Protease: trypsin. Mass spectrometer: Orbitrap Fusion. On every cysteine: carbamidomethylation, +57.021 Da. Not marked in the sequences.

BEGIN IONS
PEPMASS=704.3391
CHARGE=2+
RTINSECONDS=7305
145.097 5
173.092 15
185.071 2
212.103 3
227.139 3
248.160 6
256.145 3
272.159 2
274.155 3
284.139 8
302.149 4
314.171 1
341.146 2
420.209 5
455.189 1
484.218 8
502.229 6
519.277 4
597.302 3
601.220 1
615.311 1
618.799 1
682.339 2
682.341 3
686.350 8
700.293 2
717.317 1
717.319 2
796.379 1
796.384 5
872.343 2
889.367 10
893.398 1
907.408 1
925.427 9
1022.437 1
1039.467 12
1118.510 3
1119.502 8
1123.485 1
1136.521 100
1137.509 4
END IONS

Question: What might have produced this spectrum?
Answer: TAVPNENYVGDTK
Conf.: very high

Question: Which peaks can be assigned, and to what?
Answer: 145.097 is a2+, 173.092 is b2+, 212.103 is PN internal, 248.160 is y2+, 272.159 is b3+, 341.146 is PNE internal, 420.209 is y4+, 455.189 is PNEN internal, 519.277 is y5+, 682.341 is y6+, 717.319 is PNENYV internal, 796.384 is y7+, 907.408 is y8-H2O+, 925.427 is y8+, 1022.437 is y9-NH3+, 1039.467 is y9+, 1118.510 is y10-H2O+, 1119.502 is y10-NH3+, 1136.521 is y10+

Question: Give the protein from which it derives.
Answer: ABC transporter substrate-binding protein (APY09_03500, A0A0V8RZI8), residues 218 to 230.

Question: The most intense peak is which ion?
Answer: The ion y10+ gives the peak at m/z 1136.521; it corresponds to the last 10 residues (PNENYVGDTK), charge 1+.

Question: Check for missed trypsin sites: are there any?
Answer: There are none.

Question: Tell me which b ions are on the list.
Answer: b2 and b3.